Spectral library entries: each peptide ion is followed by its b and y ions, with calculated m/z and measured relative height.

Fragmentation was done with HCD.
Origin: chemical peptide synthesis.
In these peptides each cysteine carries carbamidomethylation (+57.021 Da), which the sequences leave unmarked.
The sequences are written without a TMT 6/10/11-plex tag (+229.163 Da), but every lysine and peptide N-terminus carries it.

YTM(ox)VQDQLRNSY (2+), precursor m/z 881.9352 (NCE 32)
m/z 780.3999; i 1.00; ann y6
m/z 393.2336; i 0.31; ann b1
m/z 983.4705; i 0.23; ann b6
m/z 494.2812; i 0.17; ann b2
m/z 1023.4854; i 0.17; ann y8
m/z 1122.5538; i 0.14; ann y9
m/z 895.4268; i 0.11; ann y7
m/z 641.3166; i 0.09; ann b3
m/z 740.3850; i 0.09; ann b4
m/z 1111.5292; i 0.09; ann b7
m/z 1370.6368; i 0.09; ann y11
m/z 539.2573; i 0.06; ann y4
m/z 652.3413; i 0.06; ann y5
m/z 690.8608; i 0.06; ann b9 2+
m/z 868.4436; i 0.06; ann b5
m/z 269.1132; i 0.03; ann y2

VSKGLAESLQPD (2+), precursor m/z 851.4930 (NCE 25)
m/z 736.4479; i 1.00; ann b10 2+
m/z 231.0975; i 0.11; ann y2
m/z 672.4186; i 0.10; ann b9 2+
m/z 1471.8884; i 0.04; ann b10
m/z 572.3605; i 0.03; ann b7 2+
m/z 615.8765; i 0.03; ann b8 2+
m/z 784.9742; i 0.02; ann b11 2+
m/z 1343.8298; i 0.02; ann b9
m/z 329.2386; i 0.01; ann b1
m/z 359.1561; i 0.01; ann y3
m/z 1143.7137; i 0.01; ann b7

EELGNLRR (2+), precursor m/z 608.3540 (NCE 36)
m/z 175.1190; i 1.00; ann y1
m/z 1041.5890; i 0.37; ann b7
m/z 521.2982; i 0.17; ann b7 2+
m/z 772.4039; i 0.17; ann b5
m/z 488.2554; i 0.15; ann b2
m/z 885.4879; i 0.12; ann b6
m/z 359.2128; i 0.11; ann b1
m/z 857.4952; i 0.07; ann y7
m/z 331.2201; i 0.06; ann y2
m/z 601.3395; i 0.05; ann b3
m/z 658.3609; i 0.05; ann b4
m/z 728.4526; i 0.05; ann y6
m/z 444.3041; i 0.04; ann y3
m/z 429.2512; i 0.02; ann y7 2+
m/z 615.3685; i 0.02; ann y5

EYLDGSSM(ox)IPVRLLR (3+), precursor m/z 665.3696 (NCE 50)
m/z 522.2761; i 1.00; ann b2
m/z 359.2128; i 0.96; ann b1
m/z 175.1190; i 0.90; ann y1
m/z 750.3871; i 0.64; ann b4
m/z 635.3602; i 0.42; ann b3
m/z 807.4086; i 0.36; ann b5
m/z 401.2871; i 0.21; ann y3
m/z 894.4406; i 0.19; ann b6
m/z 377.2583; i 0.16; ann y6 2+
m/z 288.2030; i 0.13; ann y2
m/z 753.5094; i 0.10; ann y6
m/z 981.4727; i 0.10; ann b7
m/z 433.8004; i 0.04; ann y7 2+
m/z 279.1977; i 0.02; ann y4 2+
m/z 557.3882; i 0.02; ann y4
m/z 328.7319; i 0.01; ann y5 2+

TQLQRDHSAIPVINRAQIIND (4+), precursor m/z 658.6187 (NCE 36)
m/z 633.8412; i 1.00; ann b9 2+
m/z 720.0729; i 0.92; ann b17 3+
m/z 690.3833; i 0.77; ann b10 2+
m/z 248.0877; i 0.53; ann y2
m/z 757.7676; i 0.47; ann b18 3+
m/z 486.2772; i 0.35; ann b6 2+
m/z 598.3227; i 0.32; ann b8 2+
m/z 399.2176; i 0.17; ann b8 3+
m/z 554.8067; i 0.17; ann b7 2+
m/z 134.0448; i 0.16; ann y1
m/z 653.7077; i 0.16; ann b15 3+
m/z 677.3867; i 0.14; ann b16 3+
m/z 795.4623; i 0.13; ann b19 3+
m/z 422.8966; i 0.12; ann b9 3+
m/z 788.4438; i 0.10; ann b12 2+
m/z 370.2069; i 0.05; ann b7 3+
m/z 683.3961; i 0.05; ann y12 2+
m/z 738.9097; i 0.05; ann b11 2+
m/z 844.9859; i 0.05; ann b13 2+
m/z 1056.5796; i 0.05; ann y9
m/z 1079.6057; i 0.05; ann b17 2+
m/z 428.7637; i 0.04; ann b5 2+
m/z 459.2765; i 0.04; ann b2
m/z 572.3605; i 0.04; ann b3
m/z 971.5472; i 0.04; ann b6
m/z 1252.7008; i 0.04; ann y11
m/z 331.2179; i 0.03; ann b1
m/z 361.1718; i 0.03; ann y3
m/z 460.5913; i 0.03; ann b10 3+
m/z 700.4191; i 0.03; ann b4
m/z 833.4766; i 0.03; ann b20 3+
m/z 902.0074; i 0.03; ann b14 2+
m/z 943.4955; i 0.03; ann y8
m/z 626.8541; i 0.02; ann y11 2+
m/z 762.4307; i 0.02; ann y14 2+
m/z 1136.1478; i 0.02; ann b18 2+
m/z 492.9422; i 0.01; ann b11 3+
m/z 1155.6481; i 0.01; ann y10

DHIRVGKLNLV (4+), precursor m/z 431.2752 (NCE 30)
m/z 497.9768; i 1.00; ann b9 3+
m/z 535.6716; i 0.21; ann b10 3+
m/z 459.9626; i 0.15; ann b8 3+
m/z 118.0863; i 0.06; ann y1
m/z 422.2679; i 0.05; ann b7 3+
m/z 231.1703; i 0.02; ann y2
m/z 345.1971; i 0.02; ann b1
m/z 746.4617; i 0.01; ann b9 2+

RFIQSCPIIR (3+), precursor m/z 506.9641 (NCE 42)
m/z 175.1190; i 1.00; ann y1
m/z 498.3398; i 0.83; ann y4
m/z 511.2762; i 0.81; ann b6 2+
m/z 193.6393; i 0.29; ann b1 2+
m/z 431.2608; i 0.24; ann b5 2+
m/z 745.4025; i 0.24; ann y6
m/z 387.7448; i 0.20; ann b4 2+
m/z 288.2030; i 0.17; ann y2
m/z 401.2871; i 0.15; ann y3
m/z 658.3705; i 0.14; ann y5
m/z 249.6736; i 0.12; ann y4 2+
m/z 559.8026; i 0.12; ann b7 2+
m/z 267.1735; i 0.10; ann b2 2+
m/z 873.4611; i 0.09; ann y7
m/z 616.3446; i 0.08; ann b8 2+
m/z 646.4238; i 0.08; ann b3
m/z 386.2713; i 0.07; ann b1
m/z 323.7155; i 0.06; ann b3 2+
m/z 533.3397; i 0.05; ann b2
m/z 986.5452; i 0.05; ann y8
m/z 1133.6135; i 0.04; ann y9
m/z 774.4824; i 0.03; ann b4
m/z 861.5144; i 0.03; ann b5
m/z 1021.5450; i 0.03; ann b6
m/z 329.6889; i 0.01; ann y5 2+

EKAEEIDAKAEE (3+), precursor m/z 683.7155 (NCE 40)
m/z 637.3557; i 1.00; ann b7 2+
m/z 776.4351; i 0.63; ann y5
m/z 523.3001; i 0.41; ann b5 2+
m/z 359.2128; i 0.29; ann b1
m/z 891.4621; i 0.20; ann y6
m/z 845.9668; i 0.15; ann y11 2+
m/z 458.7788; i 0.14; ann b4 2+
m/z 579.8422; i 0.14; ann b6 2+
m/z 672.8742; i 0.14; ann b8 2+
m/z 705.3980; i 0.14; ann y4
m/z 1004.5461; i 0.12; ann y7
m/z 1273.7040; i 0.10; ann b7
m/z 1045.5930; i 0.07; ann b5
m/z 1133.5887; i 0.06; ann y8
m/z 148.0604; i 0.05; ann y1
m/z 394.2575; i 0.03; ann b3 2+
m/z 1344.7411; i 0.03; ann b8

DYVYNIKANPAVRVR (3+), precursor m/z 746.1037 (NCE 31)
m/z 345.1971; i 1.00; ann b1
m/z 770.4322; i 0.98; ann b9 2+
m/z 175.1190; i 0.86; ann y1
m/z 677.8922; i 0.55; ann b7 2+
m/z 697.4468; i 0.53; ann y6
m/z 508.2605; i 0.47; ann b2
m/z 713.4108; i 0.44; ann b8 2+
m/z 607.3289; i 0.42; ann b3
m/z 884.4351; i 0.38; ann b5
m/z 946.5570; i 0.37; ann y14 2+
m/z 274.1874; i 0.23; ann y2
m/z 620.3960; i 0.20; ann y9 2+
m/z 815.4911; i 0.19; ann y12 2+
m/z 882.5268; i 0.17; ann y8
m/z 904.0114; i 0.17; ann b12 2+
m/z 982.0619; i 0.17; ann b13 2+
m/z 811.4897; i 0.16; ann y7
m/z 865.0253; i 0.14; ann y13 2+
m/z 733.9595; i 0.12; ann y11 2+
m/z 854.4772; i 0.11; ann b11 2+
m/z 529.3569; i 0.09; ann y4
m/z 349.2270; i 0.08; ann y6 2+

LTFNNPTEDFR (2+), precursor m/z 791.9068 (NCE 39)
m/z 322.1874; i 1.00; ann y2
m/z 343.2543; i 0.19; ann b1
m/z 819.4562; i 0.18; ann b5
m/z 175.1190; i 0.15; ann y1
m/z 444.3019; i 0.14; ann b2
m/z 705.4133; i 0.14; ann b4
m/z 1261.6262; i 0.08; ann b9
m/z 591.3704; i 0.07; ann b3
m/z 764.3574; i 0.07; ann y6
m/z 1240.5593; i 0.07; ann y10
m/z 437.2143; i 0.06; ann y3
m/z 878.4003; i 0.03; ann y7
m/z 992.4432; i 0.03; ann y8
m/z 1139.5116; i 0.03; ann y9
m/z 1408.6946; i 0.02; ann b10
m/z 566.2569; i 0.01; ann y4
m/z 1146.5992; i 0.01; ann b8

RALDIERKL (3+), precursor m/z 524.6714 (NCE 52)
m/z 343.2133; i 1.00; ann b4 2+
m/z 685.4194; i 0.74; ann b4
m/z 386.2713; i 0.54; ann b1
m/z 489.3598; i 0.51; ann y2
m/z 444.2974; i 0.27; ann y5 2+
m/z 387.7554; i 0.25; ann y4 2+
m/z 193.6393; i 0.22; ann b1 2+
m/z 570.3925; i 0.19; ann b3
m/z 457.3084; i 0.17; ann b2
m/z 464.2767; i 0.15; ann b6 2+
m/z 927.5461; i 0.10; ann b6
m/z 132.1019; i 0.08; ann y1
m/z 323.2341; i 0.07; ann y3 2+
m/z 285.6999; i 0.05; ann b3 2+
m/z 501.8109; i 0.05; ann y6 2+

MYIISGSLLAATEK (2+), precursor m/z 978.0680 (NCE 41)
m/z 524.2740; i 1.00; ann b2
m/z 361.2107; i 0.78; ann b1
m/z 637.3581; i 0.59; ann b3
m/z 376.2757; i 0.44; ann y1
m/z 606.3660; i 0.22; ann y3
m/z 750.4421; i 0.22; ann b4
m/z 677.4031; i 0.19; ann y4
m/z 748.4402; i 0.19; ann y5
m/z 505.3183; i 0.17; ann y2
m/z 981.5276; i 0.14; ann b7
m/z 837.4742; i 0.09; ann b5
m/z 861.5243; i 0.09; ann y6
m/z 894.4957; i 0.06; ann b6
m/z 1094.6117; i 0.06; ann b8
m/z 1205.6938; i 0.06; ann y10
m/z 1118.6619; i 0.04; ann y9
m/z 974.6083; i 0.03; ann y7
m/z 1207.6958; i 0.03; ann b9
m/z 1318.7780; i 0.03; ann y11
m/z 1061.6404; i 0.02; ann y8
m/z 1278.7329; i 0.02; ann b10

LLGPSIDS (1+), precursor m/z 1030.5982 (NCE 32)
m/z 456.3383; i 1.00; ann b2
m/z 343.2543; i 0.98; ann b1
m/z 513.3598; i 0.61; ann b3
m/z 925.5556; i 0.45; ann b7
m/z 697.4446; i 0.27; ann b5
m/z 810.5287; i 0.14; ann b6
m/z 518.2457; i 0.12; ann y5
m/z 688.3512; i 0.10; ann y7
m/z 575.2672; i 0.06; ann y6
m/z 610.4125; i 0.03; ann b4
m/z 334.1609; i 0.02; ann y3